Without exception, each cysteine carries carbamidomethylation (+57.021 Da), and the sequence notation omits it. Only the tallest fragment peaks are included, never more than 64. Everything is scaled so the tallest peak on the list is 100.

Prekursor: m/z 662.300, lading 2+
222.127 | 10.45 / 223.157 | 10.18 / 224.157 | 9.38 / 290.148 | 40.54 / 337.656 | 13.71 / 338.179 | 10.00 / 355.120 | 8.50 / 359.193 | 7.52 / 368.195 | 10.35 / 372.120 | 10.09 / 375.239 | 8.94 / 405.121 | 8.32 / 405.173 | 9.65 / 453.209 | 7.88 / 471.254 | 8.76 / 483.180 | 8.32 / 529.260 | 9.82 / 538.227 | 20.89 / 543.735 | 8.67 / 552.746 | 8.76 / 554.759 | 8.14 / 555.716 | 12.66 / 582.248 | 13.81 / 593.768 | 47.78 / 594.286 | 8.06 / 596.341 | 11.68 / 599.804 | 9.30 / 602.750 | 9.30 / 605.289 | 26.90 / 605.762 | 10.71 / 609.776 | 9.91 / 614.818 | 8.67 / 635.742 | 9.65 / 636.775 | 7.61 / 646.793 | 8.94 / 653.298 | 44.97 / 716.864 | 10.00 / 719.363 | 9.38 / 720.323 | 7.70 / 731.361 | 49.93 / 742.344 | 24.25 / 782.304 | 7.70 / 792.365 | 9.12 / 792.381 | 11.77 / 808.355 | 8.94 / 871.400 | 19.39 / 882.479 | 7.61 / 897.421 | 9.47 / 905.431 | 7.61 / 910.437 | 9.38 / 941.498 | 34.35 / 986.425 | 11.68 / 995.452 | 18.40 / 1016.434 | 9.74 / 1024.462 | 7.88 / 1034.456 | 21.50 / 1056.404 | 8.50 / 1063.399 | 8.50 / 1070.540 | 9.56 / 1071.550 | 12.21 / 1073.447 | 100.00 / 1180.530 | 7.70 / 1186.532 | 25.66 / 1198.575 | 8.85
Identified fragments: y2 290.15 | y3 405.17 | y5 605.29 | y6 742.34 | y7 871.40 | y8 986.43 | y9 1073.45 | y10 1186.53 | y10²⁺ 593.77 | b3 338.18 | b4 453.21 | b5 582.25 | b9 1034.46 | y9-NH3 1056.40 | b9-H2O 1016.43 | a2 223.16 | prec-H2O²⁺ 653.30
Leading candidate: HLSDEHSLDDR 0.99
Modifications: none; Chemical formula: C53H82N18O22; Monoisotopic mass: 1322.5851 Da; Backbone bonds with an ion: 8 of 10; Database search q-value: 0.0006; Neutral mass: 1322.585 Da

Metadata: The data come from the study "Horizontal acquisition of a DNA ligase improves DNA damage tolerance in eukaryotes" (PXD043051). Sample source (organism): Adineta vaga. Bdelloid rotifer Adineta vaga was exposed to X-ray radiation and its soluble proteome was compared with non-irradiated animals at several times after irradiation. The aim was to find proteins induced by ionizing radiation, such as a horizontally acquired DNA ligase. Conditions of this sample: material: whole animal soluble protein extract. The digesting enzyme was trypsin. Spectra were acquired on timsTOF Pro.